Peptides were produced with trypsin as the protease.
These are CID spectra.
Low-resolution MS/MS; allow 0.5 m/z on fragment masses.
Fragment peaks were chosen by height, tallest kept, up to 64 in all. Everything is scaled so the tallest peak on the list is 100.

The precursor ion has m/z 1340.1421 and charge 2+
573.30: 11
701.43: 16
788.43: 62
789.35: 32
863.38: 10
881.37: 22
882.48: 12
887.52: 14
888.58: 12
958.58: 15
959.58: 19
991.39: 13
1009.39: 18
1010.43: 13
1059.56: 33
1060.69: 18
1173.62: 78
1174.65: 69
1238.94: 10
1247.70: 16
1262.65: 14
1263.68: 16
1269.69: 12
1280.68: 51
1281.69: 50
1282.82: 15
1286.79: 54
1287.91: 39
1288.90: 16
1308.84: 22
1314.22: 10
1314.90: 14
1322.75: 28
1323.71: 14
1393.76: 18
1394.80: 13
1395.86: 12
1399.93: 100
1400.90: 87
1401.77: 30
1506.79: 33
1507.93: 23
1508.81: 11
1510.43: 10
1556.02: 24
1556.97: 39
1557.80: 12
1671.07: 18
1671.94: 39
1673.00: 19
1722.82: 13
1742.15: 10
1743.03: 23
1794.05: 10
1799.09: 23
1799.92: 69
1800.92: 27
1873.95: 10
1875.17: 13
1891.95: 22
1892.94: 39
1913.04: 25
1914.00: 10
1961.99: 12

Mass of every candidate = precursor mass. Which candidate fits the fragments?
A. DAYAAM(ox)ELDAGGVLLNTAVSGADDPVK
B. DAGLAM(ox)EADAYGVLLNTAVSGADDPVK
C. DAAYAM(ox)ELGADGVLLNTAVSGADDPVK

C. b and y ions matched: 17 for A, 15 for B and 20 for C.

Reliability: firm, 99%
Peaks accounted for:
- 573.30: y5
- 701.43: y7
- 788.43: y8
- 789.35: y8 M+1
- 863.38: b8-18
- 881.37: b8
- 882.48: b8 M+1
- 887.52: y9
- 958.58: y10
- 1009.39: b10
- 1010.43: b10 M+1
- 1059.56: y11
- 1060.69: y11 M+1
- 1173.62: y12
- 1174.65: y12 M+1
- 1262.65: b13-18
- 1269.69: y13-17
- 1280.68: b13
- 1281.69: b13 M+1
- 1286.79: y13
- 1287.91: y13 M+1
- 1393.76: b14
- 1394.80: b14 M+1
- 1399.93: y14
- 1400.90: y14 M+1
- 1506.79: b15
- 1507.93: b15 M+1
- 1556.02: y16
- 1671.07: y17
- 1799.09: y19
- 1873.95: b19-18
- 1891.95: b19
- 1961.99: b20-17